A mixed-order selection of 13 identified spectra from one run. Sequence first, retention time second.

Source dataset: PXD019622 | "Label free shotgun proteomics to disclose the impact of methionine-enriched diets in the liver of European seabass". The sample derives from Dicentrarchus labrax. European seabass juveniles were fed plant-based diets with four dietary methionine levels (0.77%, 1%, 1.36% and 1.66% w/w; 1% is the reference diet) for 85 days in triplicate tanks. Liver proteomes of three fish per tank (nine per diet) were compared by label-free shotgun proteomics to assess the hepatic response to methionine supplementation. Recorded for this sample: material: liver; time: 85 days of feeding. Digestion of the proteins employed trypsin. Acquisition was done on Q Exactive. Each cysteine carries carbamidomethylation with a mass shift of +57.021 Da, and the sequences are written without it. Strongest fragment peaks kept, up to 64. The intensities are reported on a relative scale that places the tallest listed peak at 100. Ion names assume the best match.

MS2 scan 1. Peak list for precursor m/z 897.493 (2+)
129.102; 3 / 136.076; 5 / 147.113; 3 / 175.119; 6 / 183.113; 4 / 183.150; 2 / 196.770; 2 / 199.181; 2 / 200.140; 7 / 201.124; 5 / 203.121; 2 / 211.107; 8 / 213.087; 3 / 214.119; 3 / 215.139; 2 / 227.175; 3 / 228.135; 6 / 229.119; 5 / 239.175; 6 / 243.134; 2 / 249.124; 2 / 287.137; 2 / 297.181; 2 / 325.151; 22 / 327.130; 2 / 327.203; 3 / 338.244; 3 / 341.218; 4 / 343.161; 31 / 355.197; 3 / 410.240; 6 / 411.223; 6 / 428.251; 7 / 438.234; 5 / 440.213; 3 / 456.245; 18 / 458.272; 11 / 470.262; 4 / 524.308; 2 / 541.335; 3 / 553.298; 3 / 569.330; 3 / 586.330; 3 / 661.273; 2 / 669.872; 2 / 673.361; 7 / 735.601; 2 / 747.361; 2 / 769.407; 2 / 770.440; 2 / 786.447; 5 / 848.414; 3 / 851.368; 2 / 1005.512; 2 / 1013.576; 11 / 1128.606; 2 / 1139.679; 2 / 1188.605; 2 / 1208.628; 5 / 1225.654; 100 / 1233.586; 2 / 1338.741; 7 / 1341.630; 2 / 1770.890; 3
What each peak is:
  175.119 y1
  458.272 y4
  586.330 y5
  673.361 y6
  786.447 y7
  1013.576 y9
  1128.606 y10
  1225.654 y11
  1338.741 y12
  669.872 y12²⁺
  229.119 b2
  343.161 b3
  456.245 b4
  569.330 b5
  211.107 b2-H2O
  325.151 b3-H2O
  438.234 b4-H2O
  201.124 a2
  428.251 a4
  541.335 a5
  199.181 LL-CO internal
  200.140 NL-CO internal
  213.087 PD internal
  214.119 VN internal
  227.175 LL internal
  228.135 NL internal
  327.130 PDN internal
  327.203 VNL internal
  341.218 NLL internal
  440.213 LPDN internal
  553.298 PDNLL internal
Best hit: EVNLLPDNLLSQPSVR
Estimated confidence: confident, 99%
Lower-ranked matches: none
RT (min): 119.1

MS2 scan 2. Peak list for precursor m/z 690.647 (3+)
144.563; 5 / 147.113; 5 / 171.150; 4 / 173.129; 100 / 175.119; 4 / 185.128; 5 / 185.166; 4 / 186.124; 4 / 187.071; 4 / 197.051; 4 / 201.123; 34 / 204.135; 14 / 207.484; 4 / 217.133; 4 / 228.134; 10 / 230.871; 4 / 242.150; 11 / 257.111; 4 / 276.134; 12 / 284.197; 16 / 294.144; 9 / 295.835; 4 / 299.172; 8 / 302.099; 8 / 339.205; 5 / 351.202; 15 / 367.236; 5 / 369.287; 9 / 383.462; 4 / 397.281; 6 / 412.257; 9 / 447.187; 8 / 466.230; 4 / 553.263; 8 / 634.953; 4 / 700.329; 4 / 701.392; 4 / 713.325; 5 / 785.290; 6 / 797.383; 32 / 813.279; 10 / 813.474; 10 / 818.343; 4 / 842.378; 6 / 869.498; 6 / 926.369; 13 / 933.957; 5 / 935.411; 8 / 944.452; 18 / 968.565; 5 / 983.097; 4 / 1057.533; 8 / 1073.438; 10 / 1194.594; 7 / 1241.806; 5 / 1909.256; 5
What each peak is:
  147.113 y1
  204.135 y2
  351.202 y3
  466.230 y4
  553.263 y5
  700.329 y6
  797.383 y7
  944.452 y8
  1057.533 y9
  1194.594 y10
  842.378 y14²⁺
  935.411 y16²⁺
  201.123 b2
  186.124 y2-H2O
  173.129 a2
  185.128 LA internal
  187.071 AD internal
  302.099 ADD internal
  447.187 PFSD internal
Best hit: SLADDVDCHIFPFSDFGK
Estimated confidence: confident, 99%
Lower-ranked matches: none
RT (min): 131.8

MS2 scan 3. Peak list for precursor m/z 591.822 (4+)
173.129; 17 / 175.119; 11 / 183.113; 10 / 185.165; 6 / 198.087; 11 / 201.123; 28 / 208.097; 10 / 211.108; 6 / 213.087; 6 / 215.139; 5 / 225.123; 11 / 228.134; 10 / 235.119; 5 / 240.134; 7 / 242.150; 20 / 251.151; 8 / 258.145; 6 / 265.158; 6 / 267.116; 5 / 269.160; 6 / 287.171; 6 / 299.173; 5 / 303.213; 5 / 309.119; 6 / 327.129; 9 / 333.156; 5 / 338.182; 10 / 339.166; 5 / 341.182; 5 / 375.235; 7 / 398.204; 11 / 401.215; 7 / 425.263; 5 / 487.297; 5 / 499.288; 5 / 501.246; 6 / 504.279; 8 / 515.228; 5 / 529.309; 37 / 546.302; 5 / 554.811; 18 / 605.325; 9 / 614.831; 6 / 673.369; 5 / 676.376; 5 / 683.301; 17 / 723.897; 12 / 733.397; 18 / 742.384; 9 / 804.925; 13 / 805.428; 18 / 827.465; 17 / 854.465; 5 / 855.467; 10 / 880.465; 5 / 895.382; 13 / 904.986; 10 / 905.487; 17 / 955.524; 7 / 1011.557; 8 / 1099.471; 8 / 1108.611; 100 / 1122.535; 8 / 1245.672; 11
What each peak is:
  175.119 y1
  375.235 y3
  504.279 y4
  605.325 y5
  742.384 y6
  855.467 y7
  1011.557 y9
  1108.611 y10
  554.811 y10²⁺
  1245.672 y11
  804.925 y14²⁺
  854.465 y15²⁺
  904.986 y16²⁺
  242.150 b2
  299.173 b3
  546.302 y10-NH3²⁺
  614.831 y11-NH3²⁺
  225.123 b2-NH3
  240.134 TGV-H2O internal
  258.145 TGV internal
  338.182 SLH internal
  501.246 YSLH internal
  805.428 y14²⁺ 13C
  905.487 y16²⁺ 13C
Best hit: LQGTGVTVYSLHPGVIHTELSR
Estimated confidence: confident, 99%
Lower-ranked matches: none
RT (min): 76.8

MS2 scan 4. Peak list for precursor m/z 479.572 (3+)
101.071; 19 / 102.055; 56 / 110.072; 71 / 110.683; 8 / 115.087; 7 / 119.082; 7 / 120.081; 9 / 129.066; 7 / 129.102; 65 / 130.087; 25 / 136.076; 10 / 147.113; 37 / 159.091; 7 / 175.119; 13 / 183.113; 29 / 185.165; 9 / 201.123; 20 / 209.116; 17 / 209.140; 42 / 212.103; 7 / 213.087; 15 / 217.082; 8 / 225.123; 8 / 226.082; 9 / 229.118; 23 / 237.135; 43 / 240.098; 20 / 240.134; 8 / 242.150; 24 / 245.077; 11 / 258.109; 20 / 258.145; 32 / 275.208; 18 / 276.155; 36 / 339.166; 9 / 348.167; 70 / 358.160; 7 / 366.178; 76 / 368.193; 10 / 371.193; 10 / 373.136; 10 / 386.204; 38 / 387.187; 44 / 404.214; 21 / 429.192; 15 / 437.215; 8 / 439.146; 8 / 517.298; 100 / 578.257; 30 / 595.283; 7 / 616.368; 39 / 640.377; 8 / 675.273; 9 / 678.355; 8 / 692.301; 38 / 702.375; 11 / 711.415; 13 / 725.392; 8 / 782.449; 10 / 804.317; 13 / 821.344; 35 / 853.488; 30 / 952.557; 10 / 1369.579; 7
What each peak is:
  147.113 y1
  276.155 y2
  404.214 y3
  517.298 y4
  616.368 y5
  237.135 b2
  366.178 b3
  578.257 b5
  692.301 b6
  821.344 b7
  129.102 y1-H2O
  130.087 y1-NH3
  258.145 y2-H2O
  386.204 y3-H2O
  387.187 y3-NH3
  348.167 b3-H2O
  675.273 b6-NH3
  804.317 b7-NH3
  209.140 a2
  201.123 VE-CO internal
  213.087 PD internal
  229.118 VE internal
  240.098 QE-H2O internal
  242.150 IQ internal
  258.109 QE internal
  371.193 IQE internal
  101.071 imm(Q)
  102.055 imm(E)
  110.072 imm(H)
Best hit: HVEPDNEVIQEK
Estimated confidence: confident, 99%
Lower-ranked matches: none
RT (min): 24.3

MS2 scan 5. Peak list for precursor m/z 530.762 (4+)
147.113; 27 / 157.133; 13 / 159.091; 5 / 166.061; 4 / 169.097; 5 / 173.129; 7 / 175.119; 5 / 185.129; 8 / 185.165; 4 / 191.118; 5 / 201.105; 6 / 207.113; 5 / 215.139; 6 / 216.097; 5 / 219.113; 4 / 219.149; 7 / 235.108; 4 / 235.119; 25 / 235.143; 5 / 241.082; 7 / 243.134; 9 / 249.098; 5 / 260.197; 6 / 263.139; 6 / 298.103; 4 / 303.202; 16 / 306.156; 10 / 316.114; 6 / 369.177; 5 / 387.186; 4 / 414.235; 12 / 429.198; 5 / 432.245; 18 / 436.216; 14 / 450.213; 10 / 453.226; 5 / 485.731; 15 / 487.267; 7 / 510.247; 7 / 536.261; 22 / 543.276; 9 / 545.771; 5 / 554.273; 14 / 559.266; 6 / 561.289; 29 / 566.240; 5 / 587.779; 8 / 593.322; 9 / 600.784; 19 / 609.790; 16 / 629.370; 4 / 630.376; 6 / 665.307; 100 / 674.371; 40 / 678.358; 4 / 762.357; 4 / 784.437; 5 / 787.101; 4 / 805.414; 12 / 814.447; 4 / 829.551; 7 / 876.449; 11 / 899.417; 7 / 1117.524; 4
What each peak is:
  147.113 y1
  303.202 y3
  432.245 y4
  561.289 y5
  674.371 y6
  805.414 y7
  263.139 b2
  665.307 b5
  762.357 b6
  899.417 b7
  450.213 b7²⁺
  485.731 b8²⁺
  1117.524 b9
  559.266 b9²⁺
  609.790 b10²⁺
  414.235 y4-H2O
  543.276 y5-H2O
  600.784 b10-H2O²⁺
  235.143 a2
  191.118 AF-CO internal
  215.139 LE-CO internal
  219.113 AF internal
  235.119 PH internal
  243.134 LE internal
  298.103 EEG-H2O internal
  306.156 PHA internal
  316.114 EEG internal
  429.198 LEEG internal
  453.226 PHAF internal
  554.273 PHAFT internal
  566.240 YMRD internal
Best hit: VYMRDPHAFTPMLEEGVK
Estimated confidence: confident, 99%
Lower-ranked matches: none
RT (min): 73.5

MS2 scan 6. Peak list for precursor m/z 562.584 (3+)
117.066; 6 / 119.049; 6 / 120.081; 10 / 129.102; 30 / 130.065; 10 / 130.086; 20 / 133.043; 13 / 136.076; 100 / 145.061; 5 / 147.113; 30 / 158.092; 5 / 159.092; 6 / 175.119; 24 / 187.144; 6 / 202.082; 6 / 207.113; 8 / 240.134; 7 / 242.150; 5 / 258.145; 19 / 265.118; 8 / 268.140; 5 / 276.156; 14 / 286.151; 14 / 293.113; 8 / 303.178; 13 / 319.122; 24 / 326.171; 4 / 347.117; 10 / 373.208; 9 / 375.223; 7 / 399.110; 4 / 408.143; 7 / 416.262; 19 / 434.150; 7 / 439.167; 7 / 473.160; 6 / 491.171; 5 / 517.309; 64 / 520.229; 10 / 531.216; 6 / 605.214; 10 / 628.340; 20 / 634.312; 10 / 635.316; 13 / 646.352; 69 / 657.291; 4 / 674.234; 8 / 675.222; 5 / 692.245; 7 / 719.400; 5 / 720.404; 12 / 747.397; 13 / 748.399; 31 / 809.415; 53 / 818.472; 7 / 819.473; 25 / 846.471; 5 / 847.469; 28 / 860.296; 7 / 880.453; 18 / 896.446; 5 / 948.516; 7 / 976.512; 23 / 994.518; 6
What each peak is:
  175.119 y1
  303.178 y2
  416.262 y3
  517.309 y4
  646.352 y5
  809.415 y6
  880.453 y7
  347.117 b2
  434.150 b3
  491.171 b4
  605.214 b5
  692.245 b6
  158.092 y1-NH3
  286.151 y2-NH3
  628.340 y5-H2O
  473.160 b4-H2O
  674.234 b6-H2O
  675.222 b6-NH3
  860.296 b8-NH3
  133.043 a1
  319.122 a2
  117.066 SG-CO internal
  145.061 SG internal
  202.082 NS internal
  242.150 IQ internal
  265.118 YE-CO internal
  293.113 YE internal
  136.076 imm(Y)
  159.092 imm(W)
Best hit: CWSGNSNAYETIQR
Estimated confidence: confident, 99%
Lower-ranked matches: none
Looks chimeric with: RFCLGIVEK, charge 2, m/z 561.31; its peaks: y1 147.113, y2 276.156, y3 375.223, b5 634.312, b6 747.397, b7 846.471
RT (min): 53.3

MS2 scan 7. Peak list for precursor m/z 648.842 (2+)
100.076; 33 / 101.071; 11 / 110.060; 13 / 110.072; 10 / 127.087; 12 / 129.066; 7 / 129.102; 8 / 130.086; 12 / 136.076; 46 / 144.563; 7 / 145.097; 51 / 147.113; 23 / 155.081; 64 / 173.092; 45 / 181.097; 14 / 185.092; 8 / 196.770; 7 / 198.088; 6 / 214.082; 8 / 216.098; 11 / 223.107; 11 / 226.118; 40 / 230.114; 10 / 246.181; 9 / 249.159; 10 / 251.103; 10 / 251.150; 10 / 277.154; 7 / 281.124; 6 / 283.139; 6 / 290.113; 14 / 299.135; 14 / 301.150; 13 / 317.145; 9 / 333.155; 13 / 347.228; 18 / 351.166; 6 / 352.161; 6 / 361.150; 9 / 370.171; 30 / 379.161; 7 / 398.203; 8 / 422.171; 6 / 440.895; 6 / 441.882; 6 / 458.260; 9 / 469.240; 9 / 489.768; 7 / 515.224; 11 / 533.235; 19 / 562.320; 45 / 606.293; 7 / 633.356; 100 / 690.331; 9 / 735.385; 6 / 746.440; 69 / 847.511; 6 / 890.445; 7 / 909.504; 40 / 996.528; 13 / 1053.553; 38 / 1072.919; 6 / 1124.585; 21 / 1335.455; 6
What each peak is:
  147.113 y1
  246.181 y2
  347.228 y3
  562.320 y5
  633.356 y6
  746.440 y7
  909.504 y8
  996.528 y9
  1053.553 y10
  1124.585 y11
  173.092 b2
  301.150 b4
  129.102 y1-H2O
  130.086 y1-NH3
  458.260 y4-NH3
  489.768 y9-H2O²⁺
  155.081 b2-H2O
  226.118 b3-H2O
  283.139 b4-H2O
  370.171 b5-H2O
  533.235 b6-H2O
  145.097 a2
  129.066 AG internal
  198.088 SQ-H2O internal
  216.098 SQ internal
  223.107 SY-CO internal
  230.114 QT internal
  249.159 YI-CO internal
  251.103 SY internal
  277.154 YI internal
  299.135 SQT-H2O internal
  317.145 SQT internal
  379.161 AGSY internal
  101.071 imm(Q)
  136.076 imm(Y)
Best hit: ATAGSYIASQTVK
Estimated confidence: confident, 99%
Lower-ranked matches: none
RT (min): 37.9

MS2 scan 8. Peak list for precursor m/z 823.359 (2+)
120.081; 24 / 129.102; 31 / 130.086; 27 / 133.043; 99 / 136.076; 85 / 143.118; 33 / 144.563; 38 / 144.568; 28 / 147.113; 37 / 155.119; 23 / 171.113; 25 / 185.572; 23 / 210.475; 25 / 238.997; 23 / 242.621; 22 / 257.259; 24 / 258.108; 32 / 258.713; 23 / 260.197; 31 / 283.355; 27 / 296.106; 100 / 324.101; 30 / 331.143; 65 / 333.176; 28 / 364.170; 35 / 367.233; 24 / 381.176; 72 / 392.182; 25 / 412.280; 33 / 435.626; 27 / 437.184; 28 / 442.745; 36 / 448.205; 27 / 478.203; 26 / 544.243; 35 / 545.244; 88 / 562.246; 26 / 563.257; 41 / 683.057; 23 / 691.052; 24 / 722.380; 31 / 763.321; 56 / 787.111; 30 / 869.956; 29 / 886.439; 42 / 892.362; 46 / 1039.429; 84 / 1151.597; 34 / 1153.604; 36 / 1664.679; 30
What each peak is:
  147.113 y1
  333.176 y3
  448.205 y4
  562.246 y5
  763.321 y7
  892.362 y8
  1039.429 y9
  171.113 b2
  331.143 b3
  129.102 y1-H2O
  130.086 y1-NH3
  143.118 a2
  437.184 CYI internal
  120.081 imm(F)
  133.043 imm(C(cam))
  136.076 imm(Y)
Best hit: AVCYIFESNNDGEK
Estimated confidence: confident, 99%
Lower-ranked matches: none
RT (min): 67.3

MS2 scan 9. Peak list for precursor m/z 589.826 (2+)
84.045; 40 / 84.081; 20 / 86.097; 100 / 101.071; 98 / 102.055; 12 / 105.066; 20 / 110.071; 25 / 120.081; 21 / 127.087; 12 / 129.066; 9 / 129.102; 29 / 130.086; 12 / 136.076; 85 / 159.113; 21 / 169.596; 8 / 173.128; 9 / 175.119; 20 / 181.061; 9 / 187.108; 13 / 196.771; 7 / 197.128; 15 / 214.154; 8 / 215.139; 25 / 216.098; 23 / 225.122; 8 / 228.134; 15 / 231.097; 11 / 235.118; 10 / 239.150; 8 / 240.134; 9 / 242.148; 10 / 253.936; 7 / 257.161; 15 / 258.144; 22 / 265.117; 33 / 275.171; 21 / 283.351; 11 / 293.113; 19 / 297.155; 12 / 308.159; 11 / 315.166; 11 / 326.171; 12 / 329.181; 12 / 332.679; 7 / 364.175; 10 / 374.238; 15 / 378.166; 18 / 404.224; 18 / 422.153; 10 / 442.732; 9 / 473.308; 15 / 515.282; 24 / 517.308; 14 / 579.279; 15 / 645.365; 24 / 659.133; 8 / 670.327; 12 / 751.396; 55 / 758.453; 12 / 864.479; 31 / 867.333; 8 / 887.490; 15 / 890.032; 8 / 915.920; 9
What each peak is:
  275.171 y2
  374.238 y3
  473.308 y4
  751.396 y6
  864.479 y7
  187.108 b2
  315.166 b3
  129.102 y1-H2O
  130.086 y1-NH3
  257.161 y2-H2O
  258.144 y2-NH3
  297.155 b3-H2O
  159.113 a2
  329.181 SQL internal
  378.166 YDV internal
  84.045 imm(Q-NH3)
  84.081 imm(K-NH3)
  86.097 imm(L/I)
  101.071 imm(Q)
  136.076 imm(Y)
Best hit: VSQLYDVVQK
Estimated confidence: confident, 99%
Lower-ranked matches: none
RT (min): 55.3

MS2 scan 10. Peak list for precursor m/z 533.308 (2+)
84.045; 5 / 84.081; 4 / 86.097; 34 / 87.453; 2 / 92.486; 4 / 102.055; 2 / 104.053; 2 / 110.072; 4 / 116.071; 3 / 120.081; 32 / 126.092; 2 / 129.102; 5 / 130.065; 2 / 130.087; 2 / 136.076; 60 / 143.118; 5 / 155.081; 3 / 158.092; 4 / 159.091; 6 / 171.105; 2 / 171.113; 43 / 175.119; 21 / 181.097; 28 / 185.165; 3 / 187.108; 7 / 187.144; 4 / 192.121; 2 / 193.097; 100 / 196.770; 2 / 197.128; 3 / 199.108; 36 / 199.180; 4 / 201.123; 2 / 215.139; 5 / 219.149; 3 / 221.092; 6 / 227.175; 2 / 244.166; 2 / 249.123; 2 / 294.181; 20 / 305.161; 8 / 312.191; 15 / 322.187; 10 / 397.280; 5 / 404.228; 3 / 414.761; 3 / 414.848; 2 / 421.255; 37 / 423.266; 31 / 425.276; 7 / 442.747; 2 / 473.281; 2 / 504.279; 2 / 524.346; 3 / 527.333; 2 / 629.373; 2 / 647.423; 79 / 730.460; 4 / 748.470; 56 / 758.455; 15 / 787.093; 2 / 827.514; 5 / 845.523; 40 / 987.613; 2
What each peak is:
  175.119 y1
  322.187 y2
  421.255 y3
  647.423 y5
  748.470 y6
  845.523 y7
  423.266 y7²⁺
  221.092 b2
  158.092 y1-NH3
  305.161 y2-NH3
  404.228 y3-NH3
  730.460 y6-H2O
  827.514 y7-H2O
  193.097 a2
  171.113 PT-CO internal
  181.097 PT-H2O internal
  187.144 TL-CO internal
  197.128 TL-H2O internal
  199.108 PT internal
  199.180 LI-CO internal
  215.139 TL internal
  227.175 LI internal
  294.181 PTL-H2O internal
  312.191 PTL internal
  425.276 PTLI internal
  524.346 PTLIV internal
  86.097 imm(L/I)
  120.081 imm(F)
  136.076 imm(Y)
Best hit: GYPTLIVFR
Estimated confidence: confident, 99%
Lower-ranked matches: none
RT (min): 104.8

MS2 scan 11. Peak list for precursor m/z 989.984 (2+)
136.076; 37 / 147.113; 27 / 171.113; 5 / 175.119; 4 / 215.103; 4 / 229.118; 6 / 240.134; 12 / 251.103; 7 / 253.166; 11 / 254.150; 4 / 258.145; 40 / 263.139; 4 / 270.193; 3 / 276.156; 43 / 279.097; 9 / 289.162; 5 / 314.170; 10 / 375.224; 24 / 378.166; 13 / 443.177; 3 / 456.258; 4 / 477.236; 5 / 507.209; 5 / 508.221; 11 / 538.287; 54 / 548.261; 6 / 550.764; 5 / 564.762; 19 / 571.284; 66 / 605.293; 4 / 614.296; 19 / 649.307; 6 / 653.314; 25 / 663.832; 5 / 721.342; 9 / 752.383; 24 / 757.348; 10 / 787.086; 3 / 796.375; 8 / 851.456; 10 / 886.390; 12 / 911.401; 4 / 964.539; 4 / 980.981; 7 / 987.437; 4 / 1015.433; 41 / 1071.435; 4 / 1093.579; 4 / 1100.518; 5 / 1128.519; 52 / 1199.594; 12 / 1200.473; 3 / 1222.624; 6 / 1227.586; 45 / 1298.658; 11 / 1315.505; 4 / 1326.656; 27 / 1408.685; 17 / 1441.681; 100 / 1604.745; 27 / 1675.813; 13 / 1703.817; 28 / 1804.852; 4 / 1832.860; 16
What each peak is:
  147.113 y1
  276.156 y2
  375.224 y3
  538.287 y4
  653.314 y5
  752.383 y6
  851.456 y7
  964.539 y8
  1093.579 y9
  1222.624 y10
  1408.685 y12
  270.193 b2
  456.258 b4
  571.284 b5
  757.348 b7
  886.390 b8
  1015.433 b9
  508.221 b9²⁺
  1128.519 b10
  564.762 b10²⁺
  1227.586 b11
  614.296 b11²⁺
  1326.656 b12
  663.832 b12²⁺
  1441.681 b13
  721.342 b13²⁺
  1604.745 b14
  1703.817 b15
  1832.860 b16
  258.145 y2-H2O
  253.166 b2-NH3
  605.293 b11-H2O²⁺
  987.437 a9
  1100.518 a10
  1199.594 a11
  1298.658 a12
  1675.813 a15
  1804.852 a16
  980.981 p-H2O²⁺
  215.103 VD internal
  229.118 VE internal
  251.103 DY-CO internal
  263.139 YV internal
  279.097 DY internal
  314.170 VVD internal
  378.166 VDY internal
  477.236 VVDY internal
  507.209 DYVE internal
  136.076 imm(Y)
Best hit: LRGEDGEEELVVDYVEK
Estimated confidence: confident, 99%
Lower-ranked matches: none
RT (min): 86.3

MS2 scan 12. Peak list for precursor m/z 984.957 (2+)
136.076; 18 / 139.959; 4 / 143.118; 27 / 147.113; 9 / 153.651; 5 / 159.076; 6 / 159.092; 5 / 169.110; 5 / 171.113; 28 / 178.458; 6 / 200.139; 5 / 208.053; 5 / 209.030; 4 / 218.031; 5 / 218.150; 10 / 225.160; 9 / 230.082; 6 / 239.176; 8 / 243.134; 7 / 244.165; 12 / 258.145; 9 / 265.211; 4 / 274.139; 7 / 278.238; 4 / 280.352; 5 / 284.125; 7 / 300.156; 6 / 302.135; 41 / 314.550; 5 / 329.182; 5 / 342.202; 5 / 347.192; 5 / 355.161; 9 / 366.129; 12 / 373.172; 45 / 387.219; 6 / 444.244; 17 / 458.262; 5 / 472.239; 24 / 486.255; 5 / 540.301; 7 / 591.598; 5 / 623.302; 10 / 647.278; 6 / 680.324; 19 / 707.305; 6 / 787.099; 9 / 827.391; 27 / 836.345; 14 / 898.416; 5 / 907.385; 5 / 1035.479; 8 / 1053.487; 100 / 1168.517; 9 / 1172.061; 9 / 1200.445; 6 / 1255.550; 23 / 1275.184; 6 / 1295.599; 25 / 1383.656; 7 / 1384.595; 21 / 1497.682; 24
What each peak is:
  147.113 y1
  218.150 y2
  347.192 y3
  623.302 y5
  680.324 y6
  827.391 y7
  1053.487 y9
  1168.517 y10
  1255.550 y11
  1384.595 y12
  1497.682 y13
  171.113 b2
  258.145 b3
  373.172 b4
  472.239 b5
  200.139 y2-H2O
  329.182 y3-H2O
  1035.479 y9-H2O
  355.161 b4-H2O
  898.416 b9-H2O
  143.118 a2
  444.244 a5
  243.134 LE internal
  284.125 VSD-H2O internal
  302.135 VSD internal
  342.202 VLE internal
  707.305 PEFGFE internal
Best hit: AVSDVLESDPEFGFEEAK
Estimated confidence: confident, 99%
Lower-ranked matches: none
RT (min): 113.3

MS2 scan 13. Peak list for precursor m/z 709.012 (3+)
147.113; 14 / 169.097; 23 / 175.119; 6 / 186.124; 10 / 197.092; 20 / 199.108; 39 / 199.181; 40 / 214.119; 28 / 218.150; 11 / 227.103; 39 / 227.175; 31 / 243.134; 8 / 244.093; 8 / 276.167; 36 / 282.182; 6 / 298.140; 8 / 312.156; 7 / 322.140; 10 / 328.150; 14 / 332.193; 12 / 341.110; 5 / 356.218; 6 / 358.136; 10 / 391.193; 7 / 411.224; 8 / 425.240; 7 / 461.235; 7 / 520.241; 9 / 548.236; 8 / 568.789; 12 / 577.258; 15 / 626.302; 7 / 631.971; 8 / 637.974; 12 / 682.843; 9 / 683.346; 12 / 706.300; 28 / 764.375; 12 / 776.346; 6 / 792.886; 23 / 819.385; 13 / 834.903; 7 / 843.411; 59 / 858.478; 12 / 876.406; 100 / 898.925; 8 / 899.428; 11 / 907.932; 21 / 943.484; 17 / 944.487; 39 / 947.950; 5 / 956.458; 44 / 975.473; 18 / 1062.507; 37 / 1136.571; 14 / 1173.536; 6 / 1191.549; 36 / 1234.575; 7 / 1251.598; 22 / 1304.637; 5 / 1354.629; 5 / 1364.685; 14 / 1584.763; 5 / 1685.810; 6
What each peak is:
  147.113 y1
  218.150 y2
  332.193 y3
  461.235 y4
  858.478 y7
  1136.571 y9
  568.789 y9²⁺
  1251.598 y10
  626.302 y10²⁺
  1364.685 y11
  682.843 y11²⁺
  764.375 y12²⁺
  1584.763 y13
  792.886 y13²⁺
  1685.810 y14
  843.411 y14²⁺
  907.932 y15²⁺
  956.458 y16²⁺
  637.974 y16³⁺
  214.119 b2
  1234.575 y10-NH3
  834.903 y14-NH3²⁺
  898.925 y15-H2O²⁺
  947.950 y16-NH3²⁺
  197.092 b2-NH3
  186.124 a2
  322.140 TGY internal
  328.150 PET internal
  548.236 PETGY internal
  683.346 y11²⁺ 13C
  899.428 y15-H2O²⁺ 13C
Best hit: VNPETGYIDYDRLQENAK
Estimated confidence: confident, 99%
Lower-ranked matches: none
Looks chimeric with: ILESVGIEADDTR, charge 2, m/z 709.36; its peaks: y1 175.119, b2 227.175, y2 276.167, b3 356.218, y3 391.193, y5 577.258, y6 706.300, y7 819.385, y8 876.406, y9 975.473, y10 1062.507, y11 1191.549, y12 1304.637
RT (min): 67.1